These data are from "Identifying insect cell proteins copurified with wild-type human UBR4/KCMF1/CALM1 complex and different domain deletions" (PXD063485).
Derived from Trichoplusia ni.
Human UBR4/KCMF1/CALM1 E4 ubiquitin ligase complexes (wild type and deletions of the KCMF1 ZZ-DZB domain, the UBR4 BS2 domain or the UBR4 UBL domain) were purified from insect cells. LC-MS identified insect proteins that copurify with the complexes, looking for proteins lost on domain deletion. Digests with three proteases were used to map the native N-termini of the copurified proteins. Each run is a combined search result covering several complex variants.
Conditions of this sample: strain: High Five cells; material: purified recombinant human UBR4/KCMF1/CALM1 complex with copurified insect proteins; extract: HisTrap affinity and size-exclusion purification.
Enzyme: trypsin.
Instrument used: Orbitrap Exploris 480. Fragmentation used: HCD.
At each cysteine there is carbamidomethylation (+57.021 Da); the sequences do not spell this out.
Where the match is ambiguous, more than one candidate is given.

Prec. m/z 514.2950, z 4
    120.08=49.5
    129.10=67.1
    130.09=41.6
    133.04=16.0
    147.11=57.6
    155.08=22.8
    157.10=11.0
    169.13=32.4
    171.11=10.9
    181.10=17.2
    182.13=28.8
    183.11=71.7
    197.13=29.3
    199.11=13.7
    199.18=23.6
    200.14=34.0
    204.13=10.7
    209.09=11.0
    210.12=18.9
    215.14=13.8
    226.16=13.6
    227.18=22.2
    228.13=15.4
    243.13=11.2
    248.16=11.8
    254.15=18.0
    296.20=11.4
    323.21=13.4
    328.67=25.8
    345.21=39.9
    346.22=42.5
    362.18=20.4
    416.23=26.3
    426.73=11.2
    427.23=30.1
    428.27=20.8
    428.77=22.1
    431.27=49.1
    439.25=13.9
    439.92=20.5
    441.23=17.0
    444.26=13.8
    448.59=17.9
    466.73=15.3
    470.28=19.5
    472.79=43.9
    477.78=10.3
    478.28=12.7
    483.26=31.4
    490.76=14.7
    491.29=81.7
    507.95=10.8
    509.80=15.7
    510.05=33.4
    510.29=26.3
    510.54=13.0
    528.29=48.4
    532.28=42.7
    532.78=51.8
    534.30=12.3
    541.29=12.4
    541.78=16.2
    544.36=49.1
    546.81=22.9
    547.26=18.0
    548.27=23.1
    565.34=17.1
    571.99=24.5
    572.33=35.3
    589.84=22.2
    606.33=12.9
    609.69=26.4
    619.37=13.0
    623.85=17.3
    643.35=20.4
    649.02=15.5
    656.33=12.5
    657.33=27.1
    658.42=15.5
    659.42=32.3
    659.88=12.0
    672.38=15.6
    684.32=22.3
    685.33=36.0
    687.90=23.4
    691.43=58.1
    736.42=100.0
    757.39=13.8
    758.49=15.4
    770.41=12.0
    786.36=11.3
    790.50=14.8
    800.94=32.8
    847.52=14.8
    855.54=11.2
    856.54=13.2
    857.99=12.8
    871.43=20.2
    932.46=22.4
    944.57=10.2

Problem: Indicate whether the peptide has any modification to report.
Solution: No reportable modification.

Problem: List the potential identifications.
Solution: QVIIEPHRHPGVFIARGK [probable, 90%]

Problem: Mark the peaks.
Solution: y(13)^2 (736.42); y(13)^3 (491.29); y(1)-H2O (129.10); y(6) (691.43); y(1) (147.11); imm F (120.08); y(4) (431.27); y(5) (544.36); y(9)^2 (472.79); y(6)^2 (346.22); y(1)-NH3 (130.09); y(15)^3 M+1 (572.33); a(2) (200.14); p-NH3^4 (510.05); y(14)^2 (800.94); y(16)^3 (609.69); p-NH3^4 M+1 (510.29); y(15)^3 (571.99); y(12)^2 (687.90); b(9)-H2O^2 (546.81); b(2)-H2O (210.12); internal PGV (254.15); b(11)-H2O^2 (623.85); b(5)-H2O (565.34); p-H2O^4 (509.80); b(2) (228.13); y(7) (790.50); y(8) (847.52); b(3)-H2O (323.21); y(11)^2 (619.37); b(8)-H2O^2 (478.28); y(14)^3 (534.30); y(2) (204.13); y(9) (944.57)

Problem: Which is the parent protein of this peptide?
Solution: rRNA 2'-O-methyltransferase fibrillarin (LOC113505088, A0A7E5WRK5), residues 91 to 108.

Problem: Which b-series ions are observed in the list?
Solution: b2.

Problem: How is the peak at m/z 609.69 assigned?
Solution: The m/z 609.69 peak is y(16)^3, meaning the last 16 residues (IIEPHRHPGVFIARGK), charge 3+.

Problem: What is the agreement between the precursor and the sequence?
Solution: Compared with the calculated m/z (514.2997), the error amounts to -9.2 ppm.